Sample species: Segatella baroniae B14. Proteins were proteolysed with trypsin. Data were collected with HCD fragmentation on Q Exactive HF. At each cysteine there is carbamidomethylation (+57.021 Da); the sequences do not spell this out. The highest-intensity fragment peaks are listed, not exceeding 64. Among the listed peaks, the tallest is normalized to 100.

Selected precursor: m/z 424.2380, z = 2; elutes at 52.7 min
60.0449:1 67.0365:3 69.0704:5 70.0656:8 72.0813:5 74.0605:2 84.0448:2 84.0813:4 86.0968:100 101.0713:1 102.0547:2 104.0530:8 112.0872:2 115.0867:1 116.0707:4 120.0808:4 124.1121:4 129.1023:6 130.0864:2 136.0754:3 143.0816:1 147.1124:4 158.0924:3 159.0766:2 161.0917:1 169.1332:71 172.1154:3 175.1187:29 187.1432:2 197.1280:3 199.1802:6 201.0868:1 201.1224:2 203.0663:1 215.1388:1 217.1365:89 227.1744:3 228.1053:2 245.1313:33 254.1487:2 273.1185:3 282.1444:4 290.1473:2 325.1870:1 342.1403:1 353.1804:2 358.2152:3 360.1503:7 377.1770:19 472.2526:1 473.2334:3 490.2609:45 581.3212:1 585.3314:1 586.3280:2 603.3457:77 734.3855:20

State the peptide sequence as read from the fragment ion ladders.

The precursor is at m/z 424.2380, its charge is 2+, and its neutral mass is 846.461 Da.

From a start of water plus a proton (19.018), the y ions read from the C-terminal end:
y1 175.1187: +156.1009 = R
y2 290.1473: +115.0286 = D
y3 377.1770: +87.0297 = S
y4 490.2609: +113.0839 = L/I
y5 603.3457: +113.0848 = L/I
y6 734.3855: +131.0398 = M
End of the y ladder to MH+: 113.08 = L/I

Series: b; read from: N-terminus; start: a proton (1.007):
b2 245.1313: +244.1240 = tentatively F + P, or L/I + M, order unknown
b3 358.2152: +113.0839 = L/I

The spectrum is assigned to IMILSDR, calculated mass 846.463 Da. These steps cannot tell L from I.

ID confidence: 99%
Fragment ions: {"immonium L/I": 86.0968, "a2": 217.1365, "y5": 603.3457, "y4": 490.2609, "b2": 245.1313, "y1": 175.1187, "y6": 734.3855, "y3": 377.1770, "immonium M": 104.0530, "y3-NH3": 360.1503, "int IL-CO": 199.1802, "y1-NH3": 158.0924, "int IL": 227.1744, "y4-NH3": 473.2334, "y2-NH3": 273.1185, "b3": 358.2152, "y2": 290.1473, "immonium R-NH3": 112.0872, "int LS": 201.1224, "immonium S": 60.0449, "y5-H2O": 585.3314, "y4-H2O": 472.2526, "int SD": 203.0663}